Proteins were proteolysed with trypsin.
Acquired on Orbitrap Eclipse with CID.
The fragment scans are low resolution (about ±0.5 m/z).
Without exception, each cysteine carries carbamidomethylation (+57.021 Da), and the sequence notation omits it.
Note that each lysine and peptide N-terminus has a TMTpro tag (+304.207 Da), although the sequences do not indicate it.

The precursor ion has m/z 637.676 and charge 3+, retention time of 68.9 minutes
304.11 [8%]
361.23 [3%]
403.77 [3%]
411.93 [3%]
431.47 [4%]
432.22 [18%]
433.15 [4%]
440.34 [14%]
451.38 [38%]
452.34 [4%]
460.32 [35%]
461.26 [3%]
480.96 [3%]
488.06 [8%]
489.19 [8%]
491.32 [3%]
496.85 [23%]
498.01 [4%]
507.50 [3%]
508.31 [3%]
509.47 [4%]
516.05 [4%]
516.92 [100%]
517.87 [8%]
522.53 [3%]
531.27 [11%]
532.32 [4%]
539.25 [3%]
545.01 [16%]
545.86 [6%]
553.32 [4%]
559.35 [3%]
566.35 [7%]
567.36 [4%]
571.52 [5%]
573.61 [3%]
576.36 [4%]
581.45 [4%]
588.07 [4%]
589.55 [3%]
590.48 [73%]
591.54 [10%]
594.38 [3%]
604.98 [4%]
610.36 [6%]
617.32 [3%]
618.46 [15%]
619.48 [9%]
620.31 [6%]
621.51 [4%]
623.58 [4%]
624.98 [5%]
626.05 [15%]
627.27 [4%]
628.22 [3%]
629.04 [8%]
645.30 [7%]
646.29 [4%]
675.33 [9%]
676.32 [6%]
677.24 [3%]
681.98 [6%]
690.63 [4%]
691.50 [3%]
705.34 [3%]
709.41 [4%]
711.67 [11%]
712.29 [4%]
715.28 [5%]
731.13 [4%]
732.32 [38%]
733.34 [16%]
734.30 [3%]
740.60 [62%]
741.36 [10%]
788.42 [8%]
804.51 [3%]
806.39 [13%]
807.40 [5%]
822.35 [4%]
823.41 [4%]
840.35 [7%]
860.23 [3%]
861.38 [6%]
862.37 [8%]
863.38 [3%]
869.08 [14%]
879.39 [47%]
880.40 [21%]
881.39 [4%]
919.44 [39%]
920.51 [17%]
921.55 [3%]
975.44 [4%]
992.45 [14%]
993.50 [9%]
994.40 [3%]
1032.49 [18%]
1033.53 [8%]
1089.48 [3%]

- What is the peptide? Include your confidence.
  {"IDGDTIIFSNVQER": 0.99}

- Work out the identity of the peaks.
  516.92: b7^2; 590.48: b8^2; 740.60: b11^2; 879.39: y7; 919.44: b6; 732.32: y6; 460.32: b6^2; 496.85: y8^2; 880.40: y7 13C; 432.22: y3; 1032.49: b7; 920.51: b6 13C; 733.34: y6 13C; 440.34: y7^2; 869.08: b13^2; 992.45: y8; 806.39: b5; 531.27: y4; 993.50: y8 13C; 1033.53: b7 13C; 304.11: y2; 788.42: b5-H2O; 645.30: y5; 807.40: b5 13C; 433.15: y3 13C; 532.32: y4 13C; 646.29: y5 13C; 705.34: b4

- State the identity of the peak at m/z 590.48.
  Peak m/z 590.48 -> b8^2: the first 8 residues (IDGDTIIF), charge 2+.

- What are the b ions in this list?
  b4, b5, b6, b7, b8, b11 and b13.